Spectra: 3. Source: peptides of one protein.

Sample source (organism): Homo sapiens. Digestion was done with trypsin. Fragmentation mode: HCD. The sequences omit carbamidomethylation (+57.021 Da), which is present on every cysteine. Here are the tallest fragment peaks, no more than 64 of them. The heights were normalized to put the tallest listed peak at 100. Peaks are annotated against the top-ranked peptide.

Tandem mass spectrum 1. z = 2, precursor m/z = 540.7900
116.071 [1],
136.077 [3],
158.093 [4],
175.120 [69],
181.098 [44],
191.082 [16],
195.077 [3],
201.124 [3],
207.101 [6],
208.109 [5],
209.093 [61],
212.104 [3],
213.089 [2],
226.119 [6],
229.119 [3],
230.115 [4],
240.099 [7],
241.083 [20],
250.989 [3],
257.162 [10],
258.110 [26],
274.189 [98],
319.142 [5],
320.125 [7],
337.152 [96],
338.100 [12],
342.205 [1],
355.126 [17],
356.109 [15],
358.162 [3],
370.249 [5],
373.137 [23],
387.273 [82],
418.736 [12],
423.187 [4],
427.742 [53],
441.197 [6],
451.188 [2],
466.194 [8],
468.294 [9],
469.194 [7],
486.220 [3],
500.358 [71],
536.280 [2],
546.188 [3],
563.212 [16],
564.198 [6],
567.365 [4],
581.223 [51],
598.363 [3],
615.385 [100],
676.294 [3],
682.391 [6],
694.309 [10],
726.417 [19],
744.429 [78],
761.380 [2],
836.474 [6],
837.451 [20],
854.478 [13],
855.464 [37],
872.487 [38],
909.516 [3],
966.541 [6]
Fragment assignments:
158.093: y1-NH3
175.120: y1
181.098: a2
191.082: b2-H2O
201.124: int. DL-CO
209.093: b2
226.119: int. PQ
229.119: int. DL
230.115: int. QE-CO
240.099: int. QE-H2O
257.162: y2-NH3
258.110: int. QE
274.189: y2
319.142: b3-H2O
320.125: b3-NH3
337.152: b3
342.205: int. DLI
355.126: int. QED-H2O
358.162: int. EDL
370.249: y3-NH3
373.137: int. QED
387.273: y3
427.742: y7-H2O^2
466.194: b4
486.220: int. QEDL
500.358: y4
563.212: b5-H2O
564.198: b5-NH3
581.223: b5
598.363: y5-NH3
615.385: y5
676.294: b6-H2O
694.309: b6
726.417: y6-H2O
744.429: y6
854.478: y7-H2O
855.464: y7-NH3
872.487: y7
Best hit: [-17.0265]-QPQEDLIVR
Chance of being right: 99%
Lower-ranked matches: -

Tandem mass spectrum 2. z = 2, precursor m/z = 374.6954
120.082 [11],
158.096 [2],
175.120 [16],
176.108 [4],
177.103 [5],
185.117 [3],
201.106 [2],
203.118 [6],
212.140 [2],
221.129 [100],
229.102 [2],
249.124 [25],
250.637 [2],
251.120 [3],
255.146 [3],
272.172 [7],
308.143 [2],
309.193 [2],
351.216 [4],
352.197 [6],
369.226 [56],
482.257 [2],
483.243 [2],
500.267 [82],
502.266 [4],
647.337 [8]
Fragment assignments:
120.082: imm F
175.120: y1
201.106: int. MP-CO
221.129: a2
229.102: int. MP
249.124: b2
250.637: y4^2
255.146: y2-NH3
272.172: y2
351.216: y3-H2O
352.197: y3-NH3
369.226: y3
482.257: y4-H2O
483.243: y4-NH3
500.267: y4
647.337: y5
Best hit: TFMPPR
Chance of being right: 99%
Lower-ranked matches: -

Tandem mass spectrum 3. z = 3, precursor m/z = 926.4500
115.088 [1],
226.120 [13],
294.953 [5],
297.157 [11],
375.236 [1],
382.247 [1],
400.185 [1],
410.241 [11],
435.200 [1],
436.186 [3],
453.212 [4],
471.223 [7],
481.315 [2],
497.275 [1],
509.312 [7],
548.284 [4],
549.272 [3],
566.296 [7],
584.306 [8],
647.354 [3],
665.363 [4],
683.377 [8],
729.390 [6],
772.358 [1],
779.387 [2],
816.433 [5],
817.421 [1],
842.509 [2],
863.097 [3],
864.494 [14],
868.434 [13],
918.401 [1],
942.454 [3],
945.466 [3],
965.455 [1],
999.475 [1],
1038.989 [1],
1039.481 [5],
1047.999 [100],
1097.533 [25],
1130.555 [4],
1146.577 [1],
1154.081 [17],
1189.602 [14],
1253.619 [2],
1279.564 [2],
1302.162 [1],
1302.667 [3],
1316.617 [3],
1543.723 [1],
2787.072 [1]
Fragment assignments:
226.120: int. PQ
297.157: int. PQA
375.236: y3
400.185: b4
410.241: int. PQAL
453.212: b5-H2O
471.223: b5
509.312: int. PQALV
566.296: b6-H2O
584.306: b6
665.363: b7-H2O
683.377: b7
729.390: y7
816.433: y8
868.434: y26^3
942.454: y19^2
945.466: y9
999.475: y20^2
1038.989: y21-H2O^2
1039.481: y21-NH3^2
1047.999: y21^2
1097.533: y22^2
1130.555: y12
1154.081: y23^2
1189.602: y24^2
1253.619: y25^2
1302.162: y26^2
1302.667: y26^2 M+1
1316.617: y14
Best hit: SSPQALVPNGRQPEGEGGAESPGAESLR
Chance of being right: 90%
Lower-ranked matches: -

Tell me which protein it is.
Transmembrane protein 79 (TMEM79, Q9BSE2).

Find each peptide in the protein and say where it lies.
SSPQALVPNGRQPEGEGGAESPGAESLR (21-48), QPQEDLIVR (140-148), TFMPPR (158-163).

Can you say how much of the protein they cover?
Of the 394 residues in the protein, the peptides cover 43, or 11%.